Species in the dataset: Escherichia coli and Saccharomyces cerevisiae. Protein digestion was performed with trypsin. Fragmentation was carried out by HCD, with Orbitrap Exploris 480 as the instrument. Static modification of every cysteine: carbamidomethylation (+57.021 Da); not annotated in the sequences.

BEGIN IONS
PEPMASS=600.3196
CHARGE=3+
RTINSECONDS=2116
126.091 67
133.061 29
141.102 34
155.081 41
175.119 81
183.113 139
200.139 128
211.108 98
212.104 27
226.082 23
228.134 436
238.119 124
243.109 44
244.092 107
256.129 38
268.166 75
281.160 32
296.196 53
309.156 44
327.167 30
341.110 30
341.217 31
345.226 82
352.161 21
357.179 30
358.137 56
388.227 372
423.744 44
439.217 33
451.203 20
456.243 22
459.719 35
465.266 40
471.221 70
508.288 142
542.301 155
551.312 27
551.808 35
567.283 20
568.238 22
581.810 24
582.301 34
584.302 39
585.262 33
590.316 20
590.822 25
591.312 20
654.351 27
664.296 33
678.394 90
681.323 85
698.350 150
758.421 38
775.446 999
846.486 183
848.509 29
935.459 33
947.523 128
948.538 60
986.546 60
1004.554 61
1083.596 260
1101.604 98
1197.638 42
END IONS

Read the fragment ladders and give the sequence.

The precursor has m/z 600.3196 and charge 3+, which gives a neutral mass of 1797.937 Da.

Stepping through the y ions from the C-terminus, beginning from water plus a proton (19.018):
y1 175.119: +156.101 = R
y3 345.226: +170.107 = perhaps A + V, or G + L/I (order unknown)
y4 508.288: +163.062 = Y
y 678.394: +170.106 = perhaps A + V, or G + L/I (order unknown)
y 775.446: +97.052 = P
y 846.486: +71.040 = A
y 947.523: +101.037 = T
y 1004.554: +57.031 = G
y 1101.604: +97.050 = P
From the last y ion up to MH+: 697.34 = a stretch that the mass alone does not identify

Reading from the N-terminal end, the b series starts at a proton (1.007):
b2 228.134: +227.127 = perhaps A + R, or L/I + N, or Q + V (order unknown)
b3 341.217: +113.083 = L/I
b4 456.243: +115.026 = D
b5 584.302: +128.059 = Q
b6 698.350: +114.048 = N

The steps fix <227.127>LDQNPGTAP<170.106>Y<170.107>R, where a mass stands for residues that they leave open. Any L could be I.

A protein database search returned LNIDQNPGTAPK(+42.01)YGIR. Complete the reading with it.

LN weighs 227.127, for the gap of 227.127.
K(+42.01) weighs 170.106, for the gap of 170.106.
GI weighs 170.106, for the gap of 170.107.
Total: 1797.937 Da calculated, 1797.937 Da from the precursor.

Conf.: very likely, 90%
Interpreted peaks: 126.091 = immonium K(ac)-NH3, 155.081 = int. PG, 175.119 = y1, 200.139 = a2, 211.108 = b2-NH3, 212.104 = int. NP, 228.134 = b2, 238.119 = int. PGT-H2O, 243.109 = int. QN, 244.092 = int. DQ, 256.129 = int. PGT, 268.166 = int. PK(+42.01), 327.167 = int. PGTA, 341.217 = b3, 345.226 = y3, 357.179 = int. IDQ, 358.137 = int. DQN, 388.227 = y6++, 423.744 = y7++, 439.217 = b4-NH3, 456.243 = b4, 465.266 = y8-H2O++, 471.221 = int. NIDQ, 508.288 = y4, 542.301 = y10-H2O++, 551.312 = y10++, 567.283 = b5-NH3, 584.302 = b5, 678.394 = y5, 681.323 = b6-NH3, 698.350 = b6, 758.421 = y6-NH3, 775.446 = y6, 846.486 = y7, 935.459 = b9-H2O, 947.523 = y8, 986.546 = y9-H2O, 1004.554 = y9, 1083.596 = y10-H2O, 1101.604 = y10, 1197.638 = y11-H2O